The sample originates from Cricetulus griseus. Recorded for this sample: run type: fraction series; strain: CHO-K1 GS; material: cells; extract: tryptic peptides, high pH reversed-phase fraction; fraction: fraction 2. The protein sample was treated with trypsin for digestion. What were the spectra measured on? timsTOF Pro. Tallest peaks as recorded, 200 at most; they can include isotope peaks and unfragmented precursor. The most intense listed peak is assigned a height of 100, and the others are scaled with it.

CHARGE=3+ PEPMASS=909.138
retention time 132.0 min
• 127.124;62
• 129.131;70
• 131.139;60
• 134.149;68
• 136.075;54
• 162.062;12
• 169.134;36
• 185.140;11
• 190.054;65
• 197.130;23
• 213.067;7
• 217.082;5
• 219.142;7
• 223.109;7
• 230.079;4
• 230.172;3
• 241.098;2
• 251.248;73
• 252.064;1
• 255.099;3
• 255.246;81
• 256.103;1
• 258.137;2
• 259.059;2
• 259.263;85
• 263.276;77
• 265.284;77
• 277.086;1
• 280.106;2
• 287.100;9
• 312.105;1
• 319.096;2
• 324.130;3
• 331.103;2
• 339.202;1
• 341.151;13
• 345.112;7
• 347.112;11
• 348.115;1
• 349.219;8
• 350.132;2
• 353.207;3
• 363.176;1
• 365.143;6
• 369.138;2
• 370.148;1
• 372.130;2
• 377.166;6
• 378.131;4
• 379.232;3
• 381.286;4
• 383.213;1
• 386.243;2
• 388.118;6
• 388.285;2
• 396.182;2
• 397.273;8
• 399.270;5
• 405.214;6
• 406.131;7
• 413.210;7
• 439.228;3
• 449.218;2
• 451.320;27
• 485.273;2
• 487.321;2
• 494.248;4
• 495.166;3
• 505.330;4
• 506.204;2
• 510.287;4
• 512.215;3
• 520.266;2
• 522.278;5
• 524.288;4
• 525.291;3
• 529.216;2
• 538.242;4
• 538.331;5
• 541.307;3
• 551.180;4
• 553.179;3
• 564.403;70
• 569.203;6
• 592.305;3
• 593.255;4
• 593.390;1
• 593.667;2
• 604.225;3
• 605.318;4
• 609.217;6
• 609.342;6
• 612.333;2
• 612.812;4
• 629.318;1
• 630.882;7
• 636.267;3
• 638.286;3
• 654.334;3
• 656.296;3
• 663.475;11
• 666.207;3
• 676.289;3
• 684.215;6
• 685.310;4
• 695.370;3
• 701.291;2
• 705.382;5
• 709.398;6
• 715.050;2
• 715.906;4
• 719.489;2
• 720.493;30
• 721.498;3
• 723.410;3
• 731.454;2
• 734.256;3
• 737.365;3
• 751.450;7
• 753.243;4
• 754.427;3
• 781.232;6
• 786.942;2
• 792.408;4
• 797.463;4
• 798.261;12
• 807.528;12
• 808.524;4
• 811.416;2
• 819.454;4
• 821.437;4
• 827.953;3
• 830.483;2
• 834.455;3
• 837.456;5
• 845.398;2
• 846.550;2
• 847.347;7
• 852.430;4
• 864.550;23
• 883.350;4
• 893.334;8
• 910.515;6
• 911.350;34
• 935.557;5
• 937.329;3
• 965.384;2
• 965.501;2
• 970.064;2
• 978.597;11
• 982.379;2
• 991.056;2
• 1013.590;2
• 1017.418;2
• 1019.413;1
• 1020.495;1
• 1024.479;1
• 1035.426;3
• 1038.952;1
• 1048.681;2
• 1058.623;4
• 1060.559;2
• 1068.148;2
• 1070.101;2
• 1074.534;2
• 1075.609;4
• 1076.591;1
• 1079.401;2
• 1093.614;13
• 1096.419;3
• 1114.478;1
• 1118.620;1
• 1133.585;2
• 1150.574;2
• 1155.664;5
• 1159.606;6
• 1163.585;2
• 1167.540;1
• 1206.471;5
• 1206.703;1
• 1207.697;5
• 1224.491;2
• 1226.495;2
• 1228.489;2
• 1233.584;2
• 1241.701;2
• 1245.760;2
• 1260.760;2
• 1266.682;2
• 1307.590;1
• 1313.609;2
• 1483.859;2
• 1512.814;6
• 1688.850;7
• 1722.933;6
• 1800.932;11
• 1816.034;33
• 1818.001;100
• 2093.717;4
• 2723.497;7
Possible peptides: {"[Acetyl]-M[Oxidation]ESYDNIANQPVVIDNGSGVIK[TMTpro]": 0.90}
Mods: acetylation on the N-terminus, oxidation on M1 and a TMTpro tag on K22 | Elemental formula: C111[13C]7H190N28[15N]2O41S | Calculated monoisotopic mass: 2724.3601 Da | Backbone bonds with an ion: 18 of 21 | Measured neutral mass: 2724.392 Da | Residues the ladder does not order: Y4-D5, P11-V13
Annotated peaks:
451.320  y1
564.403  y2
663.475  y3
720.493  y4
807.528  y5
864.550  y6
978.597  y7
1093.614  y8
1206.703  y9
751.450  y12++
190.054  b1
319.096  b2
406.131  b3
684.215  b5
798.261  b6
911.350  b7
982.379  b8
1096.419  b9
1224.491  b10
846.550  y6-H2O
1075.609  y8-H2O
1076.591  y8-NH3
1483.859  y12-H2O
1070.101  y18-H2O++
255.099  b2-CH4SO
388.118  b3-H2O
551.180  b4-H2O
666.207  b5-H2O
781.232  b6-NH3
847.347  b7-CH4SO
893.334  b7-H2O
1079.401  b9-NH3
1206.471  b10-H2O
378.131  a3
883.350  a7
287.100  internal-DNG
439.228  internal-NQPV
136.075  immonium Y
127.124  reporter
129.131  reporter
131.139  reporter
134.149  reporter
256.103  b2-CH4SO isotope
721.498  y4 isotope
808.524  y5 isotope